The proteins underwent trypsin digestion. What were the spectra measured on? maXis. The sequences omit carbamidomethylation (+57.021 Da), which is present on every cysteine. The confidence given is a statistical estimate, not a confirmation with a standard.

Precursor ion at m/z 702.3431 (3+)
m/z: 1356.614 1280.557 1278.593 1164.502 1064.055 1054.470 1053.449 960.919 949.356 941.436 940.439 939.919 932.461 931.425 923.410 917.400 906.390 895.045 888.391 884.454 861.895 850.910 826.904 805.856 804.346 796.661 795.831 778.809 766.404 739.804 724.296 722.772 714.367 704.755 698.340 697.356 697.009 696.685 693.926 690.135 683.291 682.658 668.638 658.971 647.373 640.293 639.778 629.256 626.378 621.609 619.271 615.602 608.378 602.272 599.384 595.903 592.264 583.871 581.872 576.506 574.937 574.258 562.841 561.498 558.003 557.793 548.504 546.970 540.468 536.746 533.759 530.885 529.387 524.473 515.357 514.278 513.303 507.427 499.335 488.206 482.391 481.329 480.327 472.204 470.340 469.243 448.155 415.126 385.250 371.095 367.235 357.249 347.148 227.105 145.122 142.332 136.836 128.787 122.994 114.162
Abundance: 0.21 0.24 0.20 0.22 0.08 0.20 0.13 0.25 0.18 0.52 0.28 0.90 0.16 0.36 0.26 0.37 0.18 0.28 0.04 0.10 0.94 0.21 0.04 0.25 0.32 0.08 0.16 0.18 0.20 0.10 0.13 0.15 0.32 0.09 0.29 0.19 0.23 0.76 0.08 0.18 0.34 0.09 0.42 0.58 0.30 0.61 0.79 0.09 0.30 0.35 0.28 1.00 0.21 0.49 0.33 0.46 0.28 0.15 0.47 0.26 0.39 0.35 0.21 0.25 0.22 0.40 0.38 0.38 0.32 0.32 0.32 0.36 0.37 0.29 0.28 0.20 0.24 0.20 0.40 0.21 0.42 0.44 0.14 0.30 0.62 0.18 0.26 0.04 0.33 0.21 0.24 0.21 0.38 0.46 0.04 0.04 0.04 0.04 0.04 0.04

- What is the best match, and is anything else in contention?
  IIGTLQNSPQFSEAFHCR, 0.99

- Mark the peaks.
    472.20 y3 +HCR
  619.27 y4 +F
  906.39 y7 +SEA
  1053.45 y8 +F
  639.78 y10(2+) +PQ
  683.29 y11(2+) +S
  804.35 y13(2+) +QN
  939.92 y16(2+) +GTL
  385.25 b4
  626.38 b6 +LQ
  888.39 y7-18
  1164.50 y9-17
  795.83 y13-17(2+)
  931.43 y16-17(2+)
  367.24 b4-18
  608.38 b6-18

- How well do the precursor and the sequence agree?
  Against the calculated m/z of 702.3459, the error is -4.1 ppm.

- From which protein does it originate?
  Neprilysin (MME, E1BPL8, Bos taurus), residues 719 to 736.

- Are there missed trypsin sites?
  The peptide contains none.

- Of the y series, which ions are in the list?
  y3, y4, y7, y8, y10, y11, y13 and y16.